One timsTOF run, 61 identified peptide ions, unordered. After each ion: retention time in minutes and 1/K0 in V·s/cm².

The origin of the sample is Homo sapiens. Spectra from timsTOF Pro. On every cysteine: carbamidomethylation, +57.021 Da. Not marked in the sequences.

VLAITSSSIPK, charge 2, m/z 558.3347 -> 1/K0 0.900, RT 49.1 min
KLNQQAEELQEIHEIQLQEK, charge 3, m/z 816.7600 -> 1/K0 1.043, RT 51.9 min
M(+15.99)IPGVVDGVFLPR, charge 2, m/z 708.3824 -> 1/K0 0.962, RT 76.1 min
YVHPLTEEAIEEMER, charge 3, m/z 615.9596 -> 1/K0 0.847, RT 58.3 min
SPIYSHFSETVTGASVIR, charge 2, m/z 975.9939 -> 1/K0 1.164, RT 59.6 min
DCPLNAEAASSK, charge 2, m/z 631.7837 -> 1/K0 0.908, RT 28.8 min
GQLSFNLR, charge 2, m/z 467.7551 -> 1/K0 0.832, RT 48.9 min
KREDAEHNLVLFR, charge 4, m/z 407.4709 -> 1/K0 0.768, RT 35.2 min
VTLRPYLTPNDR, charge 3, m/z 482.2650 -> 1/K0 0.761, RT 43.3 min
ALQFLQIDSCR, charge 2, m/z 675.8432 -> 1/K0 0.965, RT 65.1 min
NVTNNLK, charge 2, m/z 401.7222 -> 1/K0 0.761, RT 12.1 min
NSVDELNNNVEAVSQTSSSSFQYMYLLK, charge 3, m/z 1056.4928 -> 1/K0 1.054, RT 90.3 min
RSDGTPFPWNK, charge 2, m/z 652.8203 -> 1/K0 0.914, RT 42.8 min
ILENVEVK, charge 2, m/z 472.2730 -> 1/K0 0.834, RT 38.1 min
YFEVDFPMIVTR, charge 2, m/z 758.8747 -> 1/K0 1.025, RT 90.8 min
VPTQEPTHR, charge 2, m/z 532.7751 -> 1/K0 0.836, RT 9.7 min
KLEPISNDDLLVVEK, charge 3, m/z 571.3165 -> 1/K0 0.855, RT 59.7 min
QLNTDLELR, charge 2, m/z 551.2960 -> 1/K0 0.915, RT 46.1 min
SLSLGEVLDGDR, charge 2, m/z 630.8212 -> 1/K0 0.936, RT 66.2 min
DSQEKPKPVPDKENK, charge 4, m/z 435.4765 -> 1/K0 0.770, RT 3.8 min
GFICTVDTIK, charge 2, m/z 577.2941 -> 1/K0 0.897, RT 53.1 min
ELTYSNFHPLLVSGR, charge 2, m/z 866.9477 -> 1/K0 1.112, RT 63.1 min
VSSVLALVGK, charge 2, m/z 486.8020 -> 1/K0 0.833, RT 59.7 min
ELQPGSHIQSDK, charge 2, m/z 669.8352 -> 1/K0 0.947, RT 20.2 min
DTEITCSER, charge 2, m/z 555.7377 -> 1/K0 0.864, RT 21.3 min
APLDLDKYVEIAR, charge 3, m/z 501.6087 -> 1/K0 0.855, RT 68.4 min
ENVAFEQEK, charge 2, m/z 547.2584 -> 1/K0 0.850, RT 27.0 min
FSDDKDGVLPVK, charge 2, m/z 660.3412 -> 1/K0 0.962, RT 39.1 min
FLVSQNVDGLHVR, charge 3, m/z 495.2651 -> 1/K0 0.805, RT 52.4 min
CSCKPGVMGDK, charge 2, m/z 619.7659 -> 1/K0 0.910, RT 14.2 min
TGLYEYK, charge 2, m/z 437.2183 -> 1/K0 0.783, RT 30.4 min
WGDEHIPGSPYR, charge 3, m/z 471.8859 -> 1/K0 0.768, RT 43.0 min
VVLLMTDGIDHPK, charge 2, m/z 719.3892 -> 1/K0 1.038, RT 54.2 min
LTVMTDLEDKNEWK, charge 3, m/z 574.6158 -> 1/K0 0.842, RT 56.8 min
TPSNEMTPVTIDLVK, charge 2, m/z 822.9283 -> 1/K0 1.052, RT 66.8 min
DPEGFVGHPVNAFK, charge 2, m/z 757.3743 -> 1/K0 1.024, RT 50.4 min
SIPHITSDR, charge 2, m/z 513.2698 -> 1/K0 0.842, RT 24.9 min
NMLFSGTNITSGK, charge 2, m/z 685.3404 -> 1/K0 0.965, RT 54.3 min
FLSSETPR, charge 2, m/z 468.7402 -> 1/K0 0.790, RT 28.7 min
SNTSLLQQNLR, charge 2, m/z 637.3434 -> 1/K0 0.942, RT 42.1 min
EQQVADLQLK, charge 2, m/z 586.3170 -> 1/K0 0.906, RT 41.7 min
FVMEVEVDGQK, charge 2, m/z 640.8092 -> 1/K0 0.930, RT 52.5 min
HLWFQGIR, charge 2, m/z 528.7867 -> 1/K0 0.867, RT 51.0 min
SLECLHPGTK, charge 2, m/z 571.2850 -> 1/K0 0.883, RT 24.0 min
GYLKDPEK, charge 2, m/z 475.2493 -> 1/K0 0.877, RT 19.3 min
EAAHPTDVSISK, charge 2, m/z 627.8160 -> 1/K0 0.912, RT 23.4 min
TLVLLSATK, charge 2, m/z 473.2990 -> 1/K0 0.825, RT 50.9 min
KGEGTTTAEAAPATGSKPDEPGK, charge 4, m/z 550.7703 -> 1/K0 0.892, RT 21.1 min
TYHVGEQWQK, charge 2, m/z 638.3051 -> 1/K0 0.919, RT 27.6 min
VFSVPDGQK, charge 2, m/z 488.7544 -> 1/K0 0.803, RT 35.4 min
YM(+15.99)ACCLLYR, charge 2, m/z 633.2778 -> 1/K0 0.945, RT 46.5 min
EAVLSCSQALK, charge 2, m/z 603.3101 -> 1/K0 0.907, RT 37.2 min
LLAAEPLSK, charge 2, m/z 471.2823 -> 1/K0 0.821, RT 41.5 min
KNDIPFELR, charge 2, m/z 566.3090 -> 1/K0 0.896, RT 46.8 min
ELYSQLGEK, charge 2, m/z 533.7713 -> 1/K0 0.849, RT 36.0 min
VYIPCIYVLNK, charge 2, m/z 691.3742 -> 1/K0 0.961, RT 75.7 min
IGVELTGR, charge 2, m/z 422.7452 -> 1/K0 0.773, RT 37.7 min
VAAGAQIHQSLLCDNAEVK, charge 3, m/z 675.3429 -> 1/K0 0.885, RT 44.9 min
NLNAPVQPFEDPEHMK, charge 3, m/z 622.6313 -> 1/K0 0.851, RT 54.1 min
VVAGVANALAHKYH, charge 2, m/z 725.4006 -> 1/K0 1.052, RT 35.9 min
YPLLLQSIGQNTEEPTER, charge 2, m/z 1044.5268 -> 1/K0 1.189, RT 71.5 min